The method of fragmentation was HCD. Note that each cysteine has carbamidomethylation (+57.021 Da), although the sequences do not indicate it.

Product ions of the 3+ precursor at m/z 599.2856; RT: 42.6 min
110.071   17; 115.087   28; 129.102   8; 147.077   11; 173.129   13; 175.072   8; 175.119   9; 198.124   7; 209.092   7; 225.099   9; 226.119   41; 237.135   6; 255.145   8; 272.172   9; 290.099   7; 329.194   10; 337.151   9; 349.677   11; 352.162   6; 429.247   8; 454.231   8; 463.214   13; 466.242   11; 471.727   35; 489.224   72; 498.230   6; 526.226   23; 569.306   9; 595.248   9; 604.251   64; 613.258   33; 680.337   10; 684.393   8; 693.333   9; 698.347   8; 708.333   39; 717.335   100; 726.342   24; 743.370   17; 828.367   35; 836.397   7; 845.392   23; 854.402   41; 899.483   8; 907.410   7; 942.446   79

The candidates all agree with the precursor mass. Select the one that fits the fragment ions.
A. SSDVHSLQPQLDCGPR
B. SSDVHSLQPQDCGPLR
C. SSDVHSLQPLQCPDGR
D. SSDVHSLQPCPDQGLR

A - SSDVHSLQPQLDCGPR. The number of matched b and y ions is 15 for A, 11 for B, 11 for C and 10 for D.

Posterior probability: 99%
Peak identities: Imm-H at 110.071, a2 at 147.077, b2 at 175.072, y1 at 175.119, QP-CO internal at 198.124, HS internal at 225.099, QP internal at 226.119, VH internal at 237.135, y2-NH3 at 255.145, y2 at 272.172, b3 at 290.099, y3 at 329.194, DVH internal at 352.162, PQLD internal at 454.231, y8-NH3²⁺ at 463.214, HSLQ internal at 466.242, y8²⁺ at 471.727, y4 at 489.224, a5 at 498.230, b5 at 526.226, b6-H2O at 595.248, y5 at 604.251, b6 at 613.258, a7 at 698.347, b7-H2O at 708.333, y6 at 717.335, b7 at 726.342, y7-NH3 at 828.367, b8-H2O at 836.397, y7 at 845.392, b8 at 854.402, y8 at 942.446